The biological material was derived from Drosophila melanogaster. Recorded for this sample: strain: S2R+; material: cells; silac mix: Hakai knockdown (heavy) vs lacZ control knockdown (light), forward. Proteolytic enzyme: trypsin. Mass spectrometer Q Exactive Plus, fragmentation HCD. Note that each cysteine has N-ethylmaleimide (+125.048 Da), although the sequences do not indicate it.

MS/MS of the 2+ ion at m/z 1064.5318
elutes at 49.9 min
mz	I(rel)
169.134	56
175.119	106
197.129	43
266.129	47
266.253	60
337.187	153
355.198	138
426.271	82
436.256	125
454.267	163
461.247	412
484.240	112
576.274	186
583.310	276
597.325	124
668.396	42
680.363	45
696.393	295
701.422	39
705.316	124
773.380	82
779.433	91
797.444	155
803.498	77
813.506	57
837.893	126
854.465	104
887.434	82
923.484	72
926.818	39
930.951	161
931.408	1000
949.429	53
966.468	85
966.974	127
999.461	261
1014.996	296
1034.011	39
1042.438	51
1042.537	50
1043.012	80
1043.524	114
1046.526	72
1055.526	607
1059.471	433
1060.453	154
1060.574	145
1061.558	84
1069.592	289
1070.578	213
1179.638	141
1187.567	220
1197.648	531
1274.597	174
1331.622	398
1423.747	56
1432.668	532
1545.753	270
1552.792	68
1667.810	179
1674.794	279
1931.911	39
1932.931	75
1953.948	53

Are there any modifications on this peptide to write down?
None to report.

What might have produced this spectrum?
VPASVEITGSKQPEEDTNAR
Certainty: 0.99
Close rivals: none in contention

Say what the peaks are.
a2 169.134, y1 175.119, b2 197.129, b4-H2O 337.187, b4 355.198, a5 426.271, b5-H2O 436.256, b5 454.267, y4 461.247, internal PASVE 484.240, y5 576.274, b6 583.310, internal PASVEI 597.325, a7 668.396, b7 696.393, y6 705.316, y14^2 773.380, b8-H2O 779.433, b8 797.444, y15^2 837.893, b9 854.465, y16^2 887.434, b10-H2O 923.484, y17^2 930.951, y8 931.408, y18^2 966.468, y18^2+i 966.974, y19^2 1014.996, y9-NH3 1042.438, p-H2O^2 1055.526, y9 1059.471, b11 1069.592, b12-H2O 1179.638, y10 1187.567, b12 1197.648, y11 1274.597, y12 1331.622, b14 1423.747, y13 1432.668, y14 1545.753, b15 1552.792, b16 1667.810, y15 1674.794, b19 1953.948

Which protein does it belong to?
protein-serine/threonine phosphatase (PpD3, Q9VH81), residues 20 to 39.

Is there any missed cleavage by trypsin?
No cut occurred after K11, so the count is 1.

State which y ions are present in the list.
y1, y4, y5, y6, y8, y9, y10, y11, y12, y13, y14, y15, y16, y17, y18 and y19.

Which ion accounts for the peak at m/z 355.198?
The peak at m/z 355.198 belongs to b4, i.e. the first 4 residues (VPAS), charge 1+.